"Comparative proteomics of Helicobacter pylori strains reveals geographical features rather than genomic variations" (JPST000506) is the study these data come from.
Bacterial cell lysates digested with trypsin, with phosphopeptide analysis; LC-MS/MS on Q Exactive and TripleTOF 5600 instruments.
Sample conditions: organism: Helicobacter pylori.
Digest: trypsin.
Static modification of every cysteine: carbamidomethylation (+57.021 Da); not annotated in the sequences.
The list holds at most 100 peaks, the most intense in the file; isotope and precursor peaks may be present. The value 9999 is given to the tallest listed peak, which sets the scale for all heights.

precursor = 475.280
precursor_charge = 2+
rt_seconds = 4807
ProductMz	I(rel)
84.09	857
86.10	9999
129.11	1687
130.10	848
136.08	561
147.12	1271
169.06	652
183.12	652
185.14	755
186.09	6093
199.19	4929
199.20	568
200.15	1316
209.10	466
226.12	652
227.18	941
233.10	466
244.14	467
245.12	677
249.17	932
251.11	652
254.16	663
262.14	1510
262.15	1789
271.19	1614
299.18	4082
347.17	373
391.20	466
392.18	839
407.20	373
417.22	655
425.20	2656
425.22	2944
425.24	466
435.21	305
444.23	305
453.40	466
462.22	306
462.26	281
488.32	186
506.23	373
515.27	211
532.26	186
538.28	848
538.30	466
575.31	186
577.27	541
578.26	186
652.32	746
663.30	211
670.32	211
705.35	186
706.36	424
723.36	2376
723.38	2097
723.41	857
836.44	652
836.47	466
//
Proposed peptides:
* LIANIYDK [90%]
Modified residues: none | Molecular formula: C44H72N10O13 | Calculated mass: 948.5280 Da | Observed mass: 948.545 Da | Order not fixed by the main ion series: D7-K8
Marked peaks: 262.14 y2, 425.20 y3, 538.28 y4, 652.32 y5, 705.35 y6-18, 723.38 y6, 836.44 y7